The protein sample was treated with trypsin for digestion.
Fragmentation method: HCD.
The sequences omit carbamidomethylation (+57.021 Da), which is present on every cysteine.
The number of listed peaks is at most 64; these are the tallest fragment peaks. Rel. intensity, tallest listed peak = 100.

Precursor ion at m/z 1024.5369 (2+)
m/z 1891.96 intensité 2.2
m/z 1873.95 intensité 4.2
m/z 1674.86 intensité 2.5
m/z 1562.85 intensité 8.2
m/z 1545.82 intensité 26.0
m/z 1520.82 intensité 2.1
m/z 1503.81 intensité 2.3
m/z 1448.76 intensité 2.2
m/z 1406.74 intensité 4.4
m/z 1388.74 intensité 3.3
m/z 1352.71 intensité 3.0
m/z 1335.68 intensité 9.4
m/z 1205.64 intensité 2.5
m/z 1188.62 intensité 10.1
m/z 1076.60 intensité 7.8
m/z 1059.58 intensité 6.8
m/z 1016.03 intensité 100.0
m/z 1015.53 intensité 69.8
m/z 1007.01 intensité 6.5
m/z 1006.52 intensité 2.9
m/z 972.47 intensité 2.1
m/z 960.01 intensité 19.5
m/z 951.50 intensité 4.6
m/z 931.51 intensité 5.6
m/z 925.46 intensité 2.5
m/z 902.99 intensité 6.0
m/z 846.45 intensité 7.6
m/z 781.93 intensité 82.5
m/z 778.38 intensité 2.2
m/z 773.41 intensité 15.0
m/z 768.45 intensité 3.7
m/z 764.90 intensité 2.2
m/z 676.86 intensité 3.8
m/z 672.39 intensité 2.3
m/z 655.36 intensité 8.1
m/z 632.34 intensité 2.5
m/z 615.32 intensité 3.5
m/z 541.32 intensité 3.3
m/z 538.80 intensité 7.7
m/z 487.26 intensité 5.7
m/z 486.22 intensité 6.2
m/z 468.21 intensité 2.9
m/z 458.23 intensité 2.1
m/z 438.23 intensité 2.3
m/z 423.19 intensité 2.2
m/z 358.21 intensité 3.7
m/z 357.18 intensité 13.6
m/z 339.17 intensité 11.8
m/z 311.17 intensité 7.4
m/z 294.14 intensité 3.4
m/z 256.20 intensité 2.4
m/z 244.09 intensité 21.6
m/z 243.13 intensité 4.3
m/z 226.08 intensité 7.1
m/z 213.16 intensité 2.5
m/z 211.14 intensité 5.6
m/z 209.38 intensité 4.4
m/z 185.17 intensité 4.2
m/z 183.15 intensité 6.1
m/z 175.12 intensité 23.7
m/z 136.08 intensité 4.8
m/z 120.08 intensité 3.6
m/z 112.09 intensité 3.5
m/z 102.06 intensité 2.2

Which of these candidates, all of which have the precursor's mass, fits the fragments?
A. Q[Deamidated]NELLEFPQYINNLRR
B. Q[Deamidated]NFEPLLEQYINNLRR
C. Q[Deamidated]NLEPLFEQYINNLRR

C, that is, Q[Deamidated]NLEPLFEQYINNLRR. Compare the matched b and y ions: 12 for A, 10 for B and 17 for C.

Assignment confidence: high, 98%
Peak labels: a1 102.06, imm(R-17) 112.09, imm(F) 120.08, imm(Y) 136.08, y1 175.12, internal-PL-28 183.15, internal-PL 211.14, b2-18 226.08, internal-LE 243.13, b2 244.09, b3-18 339.17, b3 357.18, internal-PLF 358.21, a4 458.23, b4-18 468.21, b4 486.22, internal-EPLF 487.26, y8^2 538.80, y4-17 541.32, internal-PLFEQ 615.32, y5-17 655.36, y5 672.39, y10^2 676.86, y6-17 768.45, y12-17^2 773.41, internal-PLFEQY 778.38, y12^2 781.93, y13^2 846.45, y14^2 902.99, y7-17 931.51, y15-17^2 951.50, y15^2 960.01, b8 972.47, prec-18^2 1015.53, prec-17^2 1016.03, y8-17 1059.58, y8 1076.60, y9-17 1188.62, y9 1205.64, y10-17 1335.68, y10 1352.71, y11-17 1448.76, y12-17 1545.82, y12 1562.85, y13-17 1674.86, b15 1873.95